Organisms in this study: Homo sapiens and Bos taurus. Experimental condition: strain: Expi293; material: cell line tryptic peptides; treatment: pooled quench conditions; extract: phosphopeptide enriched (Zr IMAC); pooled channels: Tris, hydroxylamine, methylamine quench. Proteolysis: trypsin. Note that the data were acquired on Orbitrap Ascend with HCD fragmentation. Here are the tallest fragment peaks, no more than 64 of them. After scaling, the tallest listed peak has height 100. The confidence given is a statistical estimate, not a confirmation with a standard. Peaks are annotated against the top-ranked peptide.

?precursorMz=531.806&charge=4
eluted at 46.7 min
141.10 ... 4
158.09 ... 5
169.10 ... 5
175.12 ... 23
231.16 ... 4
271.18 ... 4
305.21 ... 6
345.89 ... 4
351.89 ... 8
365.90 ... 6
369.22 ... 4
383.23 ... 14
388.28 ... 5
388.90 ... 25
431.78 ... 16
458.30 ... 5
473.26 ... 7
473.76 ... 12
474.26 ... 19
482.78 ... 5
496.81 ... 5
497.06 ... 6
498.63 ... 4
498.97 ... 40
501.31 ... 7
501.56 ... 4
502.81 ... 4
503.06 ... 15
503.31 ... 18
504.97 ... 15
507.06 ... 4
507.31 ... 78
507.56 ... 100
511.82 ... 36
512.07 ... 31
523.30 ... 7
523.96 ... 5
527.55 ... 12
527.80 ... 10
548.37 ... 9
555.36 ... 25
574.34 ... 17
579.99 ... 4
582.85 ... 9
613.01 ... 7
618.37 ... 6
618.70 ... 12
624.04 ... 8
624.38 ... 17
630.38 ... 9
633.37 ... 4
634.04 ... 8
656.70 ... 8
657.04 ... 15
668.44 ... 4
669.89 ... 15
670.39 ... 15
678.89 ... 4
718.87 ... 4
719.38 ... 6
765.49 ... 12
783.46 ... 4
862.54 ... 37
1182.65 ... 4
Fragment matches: 175.12 (y1); 458.30 (y4); 555.36 (y5); 668.44 (y6); 765.49 (y7); 862.54 (y8); 431.78 (y8++); 231.16 (b1++); 365.90 (b6+++); 523.96 (b10+++); 579.99 (b12+++); 613.01 (b13+++); 158.09 (y1-NH3); 271.18 (y2-NH3); 783.46 (y14-H3PO4++); 582.85 (b7-H3PO4++); 507.31 (precursor-H3PO4++++); 527.55 (precursor-NH3++++); 305.21 (intact tag); 507.56 (precursor-H3PO4++++ isotope); 527.80 (precursor-NH3++++ isotope)
Possible identities:
- (tmtpro)-RPQRPRS(ph)PPLPAVIR | 0.99
Modified residues: a TMTpro tag on the N-terminus and phosphorylation on S7; Calculated monoisotopic mass: 2123.2166 Da; Intensity explained: 45%; Bonds covered: 10 of 14; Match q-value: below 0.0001; Protein match: ATPase MORC2 (MORC2, Q9Y6X9); Taxon: Homo sapiens; Residues whose order the peaks leave open: P2-R6